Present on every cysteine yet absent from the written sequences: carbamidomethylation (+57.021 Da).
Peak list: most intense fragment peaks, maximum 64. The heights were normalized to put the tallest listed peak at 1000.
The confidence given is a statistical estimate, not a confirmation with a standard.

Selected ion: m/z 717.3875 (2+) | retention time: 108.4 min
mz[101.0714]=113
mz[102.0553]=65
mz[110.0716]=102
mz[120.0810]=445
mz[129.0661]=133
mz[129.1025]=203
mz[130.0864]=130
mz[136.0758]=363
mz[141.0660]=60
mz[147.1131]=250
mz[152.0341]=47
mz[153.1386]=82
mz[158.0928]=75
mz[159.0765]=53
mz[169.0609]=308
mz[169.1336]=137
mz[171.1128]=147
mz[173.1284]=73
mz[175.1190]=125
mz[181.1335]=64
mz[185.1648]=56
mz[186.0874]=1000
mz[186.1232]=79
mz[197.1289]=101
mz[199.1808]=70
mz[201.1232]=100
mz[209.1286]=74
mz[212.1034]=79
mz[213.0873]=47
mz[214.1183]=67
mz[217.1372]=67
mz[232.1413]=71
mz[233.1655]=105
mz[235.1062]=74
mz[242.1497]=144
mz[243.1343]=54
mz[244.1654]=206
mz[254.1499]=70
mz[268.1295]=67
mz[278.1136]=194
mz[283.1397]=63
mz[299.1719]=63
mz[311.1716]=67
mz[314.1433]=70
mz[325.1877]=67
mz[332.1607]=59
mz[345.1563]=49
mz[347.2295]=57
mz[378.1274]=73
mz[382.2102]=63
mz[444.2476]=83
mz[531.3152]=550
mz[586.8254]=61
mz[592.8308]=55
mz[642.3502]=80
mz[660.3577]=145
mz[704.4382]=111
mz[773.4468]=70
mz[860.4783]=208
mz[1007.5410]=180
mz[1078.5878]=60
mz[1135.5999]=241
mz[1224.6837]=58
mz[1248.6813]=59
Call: GQIGAFSIEPSTVK
Certainty: confident
Alternative assignments: none close
Modified residues: none; Formula: C64H104N16O21; Calculated mass: 1432.7562 Da; Precursor error: +3.0 ppm; Explained intensity: 61%; Precursor neutral mass: 1432.760 Da
Explained peaks: {"y1+": 147.1131, "y3+": 347.2295, "y5+": 531.3152, "y6+": 660.3577, "y7+": 773.4468, "y8+": 860.4783, "y9+": 1007.5410, "y10+": 1078.5878, "y11+": 1135.5999, "y12+": 1248.6813, "b2+": 186.0874, "b3+": 299.1719, "y1-H2O+": 129.1025, "y1-NH3+": 130.0864, "y6-H2O+": 642.3502, "b2-NH3+": 169.0609, "a2+": 158.0928, "int. GA": 129.0661, "int. IG": 171.1128, "int. SI-CO": 173.1284, "int. SI": 201.1232, "int. FS": 235.1062, "int. QI": 242.1497, "int. IE": 243.1343, "Imm-Q": 101.0714, "Imm-E": 102.0553, "Imm-F": 120.0810}

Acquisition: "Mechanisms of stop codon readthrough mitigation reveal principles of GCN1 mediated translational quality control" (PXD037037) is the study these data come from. The study's record names Caenorhabditis elegans and Homo sapiens. Digestion enzyme: trypsin. For these measurements the instrument was Q Exactive HF and fragmentation was done by HCD.